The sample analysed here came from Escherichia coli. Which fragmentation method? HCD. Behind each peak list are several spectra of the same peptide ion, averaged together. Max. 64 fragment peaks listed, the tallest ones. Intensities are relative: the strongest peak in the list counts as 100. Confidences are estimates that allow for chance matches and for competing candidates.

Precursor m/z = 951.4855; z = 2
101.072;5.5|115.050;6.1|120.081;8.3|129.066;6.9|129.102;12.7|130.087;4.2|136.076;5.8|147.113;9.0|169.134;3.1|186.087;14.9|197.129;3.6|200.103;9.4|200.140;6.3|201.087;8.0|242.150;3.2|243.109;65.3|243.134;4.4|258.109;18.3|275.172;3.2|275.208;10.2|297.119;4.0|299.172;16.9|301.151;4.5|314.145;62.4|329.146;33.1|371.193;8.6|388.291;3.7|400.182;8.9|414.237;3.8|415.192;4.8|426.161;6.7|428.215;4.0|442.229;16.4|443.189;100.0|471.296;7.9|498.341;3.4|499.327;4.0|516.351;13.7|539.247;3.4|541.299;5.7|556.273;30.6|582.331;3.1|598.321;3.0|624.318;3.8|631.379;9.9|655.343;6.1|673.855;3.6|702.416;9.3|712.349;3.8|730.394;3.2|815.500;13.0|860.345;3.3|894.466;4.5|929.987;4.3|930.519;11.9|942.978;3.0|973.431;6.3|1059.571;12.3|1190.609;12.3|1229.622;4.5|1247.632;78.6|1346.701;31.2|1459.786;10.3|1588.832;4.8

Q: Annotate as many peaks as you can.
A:
101.072 imm. Q
115.050 b1
129.066 int. AG
129.102 y1-H2O
130.087 y1-NH3
147.113 y1
186.087 b2
200.103 int. AGA
201.087 int. AE
242.150 int. QI
243.109 b3
243.134 int. EL
258.109 int. GAE
275.208 y2
314.145 b4
329.146 int. AGAE
371.193 int. GAEL
388.291 y3
415.192 a5
428.215 int. LADQ
443.189 b5
498.341 y4-H2O
499.327 y4-NH3
516.351 y4
556.273 b6
624.318 y11++
631.379 y5
655.343 b7
673.855 y12++
702.416 y6
730.394 y13++
815.500 y7
894.466 y17++
930.519 y8
942.978 precursor-NH3++
1059.571 y9
1190.609 y10
1229.622 y11-H2O
1247.632 y11
1346.701 y12
1459.786 y13
1588.832 y14

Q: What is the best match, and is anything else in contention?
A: (+43.01)-AAGAELVGMEDLADQIKK, 99%

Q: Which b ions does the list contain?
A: b1, b2, b3, b4, b5, b6 and b7.